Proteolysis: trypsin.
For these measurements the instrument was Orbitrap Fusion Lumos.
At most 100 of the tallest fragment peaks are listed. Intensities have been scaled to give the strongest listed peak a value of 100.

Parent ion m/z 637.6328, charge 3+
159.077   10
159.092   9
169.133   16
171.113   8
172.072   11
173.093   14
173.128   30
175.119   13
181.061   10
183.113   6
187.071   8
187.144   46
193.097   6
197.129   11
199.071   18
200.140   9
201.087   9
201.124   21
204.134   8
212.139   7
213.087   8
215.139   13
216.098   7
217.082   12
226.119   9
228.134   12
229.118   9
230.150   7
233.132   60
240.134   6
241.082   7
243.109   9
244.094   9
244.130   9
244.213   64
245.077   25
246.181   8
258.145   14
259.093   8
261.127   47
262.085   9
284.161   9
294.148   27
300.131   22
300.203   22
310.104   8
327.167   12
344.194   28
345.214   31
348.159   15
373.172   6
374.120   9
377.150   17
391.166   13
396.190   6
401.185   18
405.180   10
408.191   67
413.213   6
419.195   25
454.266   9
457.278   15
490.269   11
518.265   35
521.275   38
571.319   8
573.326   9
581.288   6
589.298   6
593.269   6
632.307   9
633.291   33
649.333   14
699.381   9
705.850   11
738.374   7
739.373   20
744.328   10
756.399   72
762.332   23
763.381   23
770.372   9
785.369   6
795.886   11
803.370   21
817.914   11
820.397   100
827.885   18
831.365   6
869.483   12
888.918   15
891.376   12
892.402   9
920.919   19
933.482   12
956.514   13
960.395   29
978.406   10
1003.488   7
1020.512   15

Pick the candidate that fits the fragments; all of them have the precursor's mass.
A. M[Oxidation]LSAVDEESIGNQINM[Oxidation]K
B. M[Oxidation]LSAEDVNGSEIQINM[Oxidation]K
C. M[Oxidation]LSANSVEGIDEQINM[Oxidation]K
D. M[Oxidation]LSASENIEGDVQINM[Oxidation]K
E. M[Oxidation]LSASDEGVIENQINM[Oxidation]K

Option A. Matched b and y ions per candidate: 16 for A, 9 for B, 7 for C, 7 for D and 9 for E.

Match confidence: 0.99
Marked peaks:
y7 820.397
y7-64 756.399
y3 408.191
a2 233.132
b2 261.127
y4 521.275
b5 518.265
b6 633.291
b9-18 960.395
y3-64 344.194
y2 294.148
b4 419.195
y6 763.381
b7 762.332
internal-GNQ 300.131
y7-17 803.370
b4-18 401.185
b3 348.159
y9 1020.512
y4-64 457.278
y5 649.333
internal-SAV 258.145
y9-64 956.514
y3-17 391.166
b8 891.376
y8 933.482
y8-64 869.483
a5 490.269
b2-64 197.129
b7-18 744.328
b9 978.406
y6-64 699.381
y5-17 632.307
internal-DEE 374.120
b5-64 454.266
b3-64 284.161
y2-64 230.150
y9-17 1003.488
internal-SAV-18 240.134
internal-SAVD 373.172
internal-IGNQ 413.213